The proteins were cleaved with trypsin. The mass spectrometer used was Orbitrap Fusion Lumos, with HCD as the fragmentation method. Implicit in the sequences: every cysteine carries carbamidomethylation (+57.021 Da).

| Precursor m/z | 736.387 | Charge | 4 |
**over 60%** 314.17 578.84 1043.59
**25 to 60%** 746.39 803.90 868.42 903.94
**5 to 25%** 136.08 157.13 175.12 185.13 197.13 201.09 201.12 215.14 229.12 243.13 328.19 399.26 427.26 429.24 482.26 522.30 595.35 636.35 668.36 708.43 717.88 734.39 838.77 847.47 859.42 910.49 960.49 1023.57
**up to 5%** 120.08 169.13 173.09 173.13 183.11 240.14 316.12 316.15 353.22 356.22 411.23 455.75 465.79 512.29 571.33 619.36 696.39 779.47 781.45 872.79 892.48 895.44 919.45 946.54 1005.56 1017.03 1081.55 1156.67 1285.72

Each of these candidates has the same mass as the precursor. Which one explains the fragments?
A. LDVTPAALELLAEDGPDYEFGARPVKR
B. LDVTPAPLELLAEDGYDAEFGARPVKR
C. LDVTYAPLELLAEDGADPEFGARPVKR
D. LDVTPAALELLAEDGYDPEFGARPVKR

Choose D, LDVTPAALELLAEDGYDPEFGARPVKR.

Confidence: very strong, 99%
Fragment assignments: 175.12 -> y1; 465.79 -> y8²⁺; 1156.67 -> y10; 578.84 -> y10²⁺; 636.35 -> y11²⁺; 717.88 -> y12²⁺; 746.39 -> y13²⁺; 803.90 -> y14²⁺; 868.42 -> y15²⁺; 903.94 -> y16²⁺; 960.49 -> y17²⁺; 1017.03 -> y18²⁺; 1081.55 -> y19²⁺; 838.77 -> y23³⁺; 229.12 -> b2; 328.19 -> b3; 429.24 -> b4; 668.36 -> b7; 781.45 -> b8; 910.49 -> b9; 1023.57 -> b10; 859.42 -> y15-H2O²⁺; 895.44 -> y16-NH3²⁺; 411.23 -> b4-H2O; 892.48 -> b9-H2O; 1005.56 -> b10-H2O; 201.12 -> a2; 157.13 -> internal-AL-CO; 169.13 -> internal-PV-CO; 173.09 -> internal-AE-CO; 185.13 -> internal-AL; 197.13 -> internal-PV; 201.09 -> internal-AE; 215.14 -> internal-LE-CO; 240.14 -> internal-PAA; 243.13 -> internal-LE; 314.17 -> internal-ALE; 316.12 -> internal-AED; 316.15 -> internal-DVT; 353.22 -> internal-PAAL; 356.22 -> internal-LEL; 427.26 -> internal-ALEL; 482.26 -> internal-PAALE; 595.35 -> internal-PAALEL; 120.08 -> immonium F; 136.08 -> immonium Y